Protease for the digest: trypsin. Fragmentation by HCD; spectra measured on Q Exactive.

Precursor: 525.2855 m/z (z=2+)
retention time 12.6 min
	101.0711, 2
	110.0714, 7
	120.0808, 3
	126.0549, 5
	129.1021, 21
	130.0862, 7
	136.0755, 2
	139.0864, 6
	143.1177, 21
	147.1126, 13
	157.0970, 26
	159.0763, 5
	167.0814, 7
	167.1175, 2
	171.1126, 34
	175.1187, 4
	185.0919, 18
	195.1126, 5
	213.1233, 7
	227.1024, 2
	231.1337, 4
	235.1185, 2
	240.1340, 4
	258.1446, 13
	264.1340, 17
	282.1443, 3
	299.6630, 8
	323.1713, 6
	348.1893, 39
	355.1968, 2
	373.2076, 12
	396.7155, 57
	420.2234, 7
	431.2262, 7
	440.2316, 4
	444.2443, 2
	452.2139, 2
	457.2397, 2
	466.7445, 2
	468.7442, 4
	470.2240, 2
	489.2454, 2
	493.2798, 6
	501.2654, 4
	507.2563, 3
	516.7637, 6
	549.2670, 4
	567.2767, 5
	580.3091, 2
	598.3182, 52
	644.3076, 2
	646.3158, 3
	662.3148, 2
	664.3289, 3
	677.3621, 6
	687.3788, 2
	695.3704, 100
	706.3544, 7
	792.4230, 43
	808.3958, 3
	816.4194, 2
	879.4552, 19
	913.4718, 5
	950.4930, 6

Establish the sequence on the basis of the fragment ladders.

Taking the precursor at m/z 525.2855 with its charge of 2+, we get a neutral mass of 1048.556 Da.

y ions read from the C-terminal end; the starting point is water plus a proton (19.018):
y1 147.1126: +128.0948 = K
y3 373.2076: +226.0950 = possibly E + P
y4 444.2443: +71.0367 = A
y5 501.2654: +57.0211 = G
y6 598.3182: +97.0528 = P
y7 695.3704: +97.0522 = P
y8 792.4230: +97.0526 = P
y9 879.4552: +87.0322 = S
y10 950.4930: +71.0378 = A
Step from the last y ion to MH+: 99.07 = V

We read the b series from the N-terminus, starting from a proton (1.007):
b2 171.1126: +170.1053 = possibly A + V, or G + L/I
b3 258.1446: +87.0320 = S
b4 355.1968: +97.0522 = P
b? 677.3621: +322.1653 = a gap, not read here
Gap from the last b ion to MH+ - H2O: 354.19 = a gap, not read here

Result: VASPPPGA<226.0950>K, incomplete where a mass is shown.

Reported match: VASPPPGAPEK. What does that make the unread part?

PE accounts for the 226.0950 gap (calc. 226.095).
The peptide's calculated mass is 1048.555 Da.

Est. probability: 99%
Matched peaks:
ion	m/z
y1	147.1126
y3	373.2076
y4	444.2443
y5	501.2654
y6	598.3182
y6^2+	299.6630
y7	695.3704
y7^2+	348.1893
y8	792.4230
y8^2+	396.7155
y9	879.4552
y9^2+	440.2316
y10	950.4930
b2	171.1126
b3	258.1446
b4	355.1968
b8	677.3621
y1-H2O	129.1021
y1-NH3	130.0862
y6-H2O	580.3091
y9-H2O^2+	431.2262
y10-H2O^2+	466.7445
b3-H2O	240.1340
a2	143.1177
internal SP-CO	157.0970
internal AS	159.0763
internal SP-H2O	167.0814
internal PP-CO	167.1175
internal SP	185.0919
internal PP	195.1126
internal PE	227.1024
internal SPP-H2O	264.1340
internal SPP	282.1443
internal PPGA	323.1713
internal PPPGA	420.2234
internal PGAPE	452.2139
internal PPGAPE	549.2670